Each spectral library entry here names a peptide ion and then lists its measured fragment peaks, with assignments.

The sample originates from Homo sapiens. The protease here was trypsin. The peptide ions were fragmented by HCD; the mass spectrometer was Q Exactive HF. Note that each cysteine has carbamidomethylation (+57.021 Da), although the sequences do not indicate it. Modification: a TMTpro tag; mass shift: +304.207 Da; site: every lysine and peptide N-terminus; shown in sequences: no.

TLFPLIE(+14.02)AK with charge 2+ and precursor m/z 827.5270
(666.4164,100%) (b(3))
(519.3472,70%) (b(2))
(988.6384,67%) (y(6))
(451.3205,66%) (y(1))
(406.2625,61%) (b(1))
(665.4158,44%) (y(3))
(522.3576,35%) (y(2))
(1499.9294,34%)
(638.4205,33%) (a(3))
(305.2148,33%) (whole tag)
(230.1708,32%)
(319.1940,26%)
(778.5020,24%) (y(4))
(303.2748,23%)
(876.5546,23%) (b(5))
(110.0718,22%)
(1493.9037,21%)
(1498.9298,19%)
(1135.7074,16%) (y(7))
(233.1804,16%)
(136.0759,16%)
(245.1315,14%) (int. FP)
(491.3506,12%) (a(2))
(834.5197,12%)
(211.1444,11%) (int. PL)
(388.2872,10%)
(233.2030,10%)
(156.0771,10%)
(260.1215,9%)
(120.0811,9%) (imm F)
(716.9390,9%)
(362.2357,9%)
(247.1281,9%)
(501.3352,9%) (b(2)-H2O)
(1494.9283,9%)
(388.2521,8%)
(848.5588,8%) (a(5))
(1132.6986,8%) (b(7))
(404.2817,8%)
(1492.9149,8%)
(661.4598,7%)
(175.1194,7%)
(358.2155,7%) (int. LFP)
(378.2672,7%) (a(1))
(204.2055,7%)
(351.2213,7%)
(234.2013,6%)
(688.4270,6%)
(394.2272,6%)
(1203.7377,6%) (b(8))
(939.5722,6%)
(290.1836,6%)
(173.1284,6%)
(232.2013,6%)
(645.4265,6%)
(1330.3636,6%)
(173.0927,5%)
(136.3289,5%)
(166.1127,5%)
(317.1777,5%)
(416.7570,5%)
(355.7182,5%)
(395.0629,5%)
(183.2818,5%)
Probability: 90%

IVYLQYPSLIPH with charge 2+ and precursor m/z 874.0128
(253.1298,100%) (y(2))
(235.1193,74%) (y(2)-H2O)
(921.5748,59%) (b(5))
(156.0771,55%) (y(1))
(680.4313,38%) (b(3))
(1084.6387,31%) (b(6))
(793.5159,30%) (b(4))
(517.3681,25%) (b(2))
(418.2992,24%) (b(1))
(110.0718,21%) (imm H)
(601.3644,20%)
(136.0760,20%) (imm Y)
(728.3300,13%)
(548.2834,8%)
(390.3035,8%) (a(1))
(1056.6449,7%) (a(6))
(305.2151,7%) (whole tag)
(167.0818,7%) (int. PS-H2O)
(298.1764,6%) (int. PSL)
(185.0927,6%) (int. PS)
(810.5418,5%)
(242.1505,5%) (int. LQ)
(397.2612,5%)
(280.1654,5%) (int. PSL-H2O)
(893.5781,4%) (a(5))
(166.0615,4%)
(473.3064,4%)
(101.0715,3%) (imm Q)
(319.1940,3%)
(1268.7236,3%) (b(8))
(116.0711,3%)
(542.8236,3%)
(437.2515,3%)
(780.4048,3%)
(1040.6475,3%)
(513.2471,3%)
(120.0813,3%)
(330.1449,3%) (int. YPS-H2O)
(207.1243,3%)
(230.1712,3%)
(348.1565,3%) (int. YPS)
(451.3212,3%)
(1245.6669,3%)
(366.2147,3%) (y(3))
(157.0975,3%) (int. PS-CO)
(303.2691,3%)
(191.1293,3%)
(138.0667,3%) (y(1)-H2O)
(252.1349,3%)
(411.2614,2%) (int. PSLI)
(765.5231,2%) (a(4))
(405.2115,2%) (int. YLQ)
(365.2189,2%)
(1381.8159,2%) (b(9))
(652.4379,2%) (a(3))
(852.4909,2%)
(383.2664,2%)
(270.1816,2%)
(102.3951,2%)
(1363.7971,2%) (b(9)-H2O)
(705.4303,2%)
(1251.7153,2%)
(461.2909,2%) (y(4)-H2O)
(297.1566,2%)
Probability: 99%

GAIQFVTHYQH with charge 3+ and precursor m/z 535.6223
(433.2734,100%) (b(2))
(110.0717,60%) (imm H)
(546.3577,58%) (b(3))
(120.0812,56%) (imm F)
(156.0770,54%) (y(1))
(674.4167,44%) (b(4))
(101.0715,28%) (imm Q)
(362.2362,18%) (b(1))
(447.1994,18%) (y(3))
(239.1143,15%) (int. TH)
(267.1089,14%) (y(2)-NH3)
(405.2784,14%) (a(2))
(685.3060,13%) (y(5))
(402.1771,12%) (int. THY)
(821.4863,12%) (b(5))
(518.3633,11%) (a(3))
(584.2577,9%) (y(4))
(411.1775,8%)
(301.1299,7%) (int. HY)
(530.2367,7%) (int. THYQ)
(266.1252,6%) (y(2)-H2O)
(338.1817,6%) (int. VTH)
(253.1299,6%)
(563.3864,5%)
(429.1887,5%) (y(3)-H2O)
(489.3342,5%)
(249.0985,5%)
(284.1360,5%) (y(2))
(784.3727,5%) (y(6))
(646.4208,4%) (a(4))
(248.1148,4%)
(235.1192,4%)
(776.3735,4%)
(136.0757,4%) (imm Y)
(292.6326,4%) (y(4)^2)
(348.7581,4%)
(231.1131,4%)
(648.3146,4%)
(343.1566,4%) (y(5)^2)
(305.2148,4%) (whole tag)
(273.6823,4%)
(931.4419,4%) (y(7))
(337.7113,4%)
(303.2763,4%)
(432.2708,3%)
(501.2457,3%) (int. VTHY)
(596.2831,3%)
(1021.6052,3%) (b(7))
(1042.4728,3%) (y(8)-NH3)
(887.4099,3%)
(629.3068,3%)
(273.1353,3%) (int. HY-CO)
(793.4927,3%) (a(5))
(195.0878,3%)
(620.3210,3%)
(485.2517,3%) (int. FVTH)
(221.1031,3%) (int. TH-H2O)
(804.4581,3%) (b(5)-NH3)
(920.5558,3%) (b(6))
(219.1493,3%)
(419.2033,3%)
(230.1707,3%)
(451.3186,3%)
(705.4312,2%)
Probability: 99%